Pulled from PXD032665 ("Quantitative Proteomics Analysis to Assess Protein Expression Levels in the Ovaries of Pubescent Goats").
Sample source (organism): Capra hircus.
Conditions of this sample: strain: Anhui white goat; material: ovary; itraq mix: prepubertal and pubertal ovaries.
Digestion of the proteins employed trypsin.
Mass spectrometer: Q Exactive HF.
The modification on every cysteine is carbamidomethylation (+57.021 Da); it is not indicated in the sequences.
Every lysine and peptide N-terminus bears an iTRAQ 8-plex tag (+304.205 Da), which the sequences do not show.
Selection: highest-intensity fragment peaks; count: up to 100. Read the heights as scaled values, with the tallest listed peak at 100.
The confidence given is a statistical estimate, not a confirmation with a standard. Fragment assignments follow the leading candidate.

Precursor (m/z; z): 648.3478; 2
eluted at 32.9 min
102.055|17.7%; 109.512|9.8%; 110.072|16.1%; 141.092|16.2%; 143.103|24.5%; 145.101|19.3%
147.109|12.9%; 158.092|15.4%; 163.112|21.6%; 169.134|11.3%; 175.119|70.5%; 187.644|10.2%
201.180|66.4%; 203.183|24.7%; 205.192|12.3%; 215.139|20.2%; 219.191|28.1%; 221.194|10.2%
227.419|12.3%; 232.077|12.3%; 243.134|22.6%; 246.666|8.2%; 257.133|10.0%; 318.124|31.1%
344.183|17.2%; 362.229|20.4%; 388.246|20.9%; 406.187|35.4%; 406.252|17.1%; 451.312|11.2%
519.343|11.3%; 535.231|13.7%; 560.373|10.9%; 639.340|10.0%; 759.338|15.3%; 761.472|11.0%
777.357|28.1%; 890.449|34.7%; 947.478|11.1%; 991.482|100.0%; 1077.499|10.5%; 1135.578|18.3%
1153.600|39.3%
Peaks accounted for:
E immonium	102.055
y1-NH3	158.092
y1	175.119
y2-NH3	318.124
y3	406.187
b2	519.343
y4	535.231
precursor-H2O^2+	639.340
y6-H2O	759.338
b4	761.472
y6	777.357
y7	890.449
Hits:
1. TLEIEACR - high, 98%
Modified residues: only the fixed ones
Chemical formula: C47[13C]7H94N15[15N]O18S
Calculated monoisotopic mass: 1294.6858 Da
Error: -3.7 ppm
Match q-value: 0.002